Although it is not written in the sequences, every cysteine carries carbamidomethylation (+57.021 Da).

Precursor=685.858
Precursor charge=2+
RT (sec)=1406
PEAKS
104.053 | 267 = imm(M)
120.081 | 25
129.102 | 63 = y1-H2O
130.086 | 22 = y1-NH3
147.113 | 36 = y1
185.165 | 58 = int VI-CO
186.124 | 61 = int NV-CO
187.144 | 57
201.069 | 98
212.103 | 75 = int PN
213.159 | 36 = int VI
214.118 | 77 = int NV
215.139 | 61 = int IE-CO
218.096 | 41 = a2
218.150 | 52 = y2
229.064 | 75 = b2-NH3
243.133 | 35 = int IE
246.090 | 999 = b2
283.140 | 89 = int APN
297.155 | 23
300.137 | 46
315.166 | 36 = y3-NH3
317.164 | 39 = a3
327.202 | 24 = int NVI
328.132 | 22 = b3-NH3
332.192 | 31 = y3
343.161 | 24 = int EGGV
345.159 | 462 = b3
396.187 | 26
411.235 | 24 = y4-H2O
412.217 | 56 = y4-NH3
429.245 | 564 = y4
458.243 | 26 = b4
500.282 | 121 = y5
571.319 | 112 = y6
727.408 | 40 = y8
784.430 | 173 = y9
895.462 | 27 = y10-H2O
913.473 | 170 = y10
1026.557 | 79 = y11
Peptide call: MNVIEGGVAAPNAK
ID confidence: near certain, 99%
Modifications: none
Chemical formula: C58H99N17O19S
Calculated monoisotopic mass: 1369.7024 Da
Bonds covered: 11 of 13
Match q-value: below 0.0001
Protein: 6,7-dimethyl-8-ribityllumazine synthase (ribH, B6EI99)
Order taken from the database: M1-N2, G7-V8

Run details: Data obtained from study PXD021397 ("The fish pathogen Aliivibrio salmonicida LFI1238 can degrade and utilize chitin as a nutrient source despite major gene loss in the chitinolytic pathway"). Organism of origin: Aliivibrio salmonicida LFI1238. Conditions of this sample: strain: LFI1238; medium: minimal medium with 1% beta-chitin as sole carbon source; time: mid-exponential phase. Digestion protease: trypsin. Acquisition details: instrument Q Exactive, fragmentation HCD.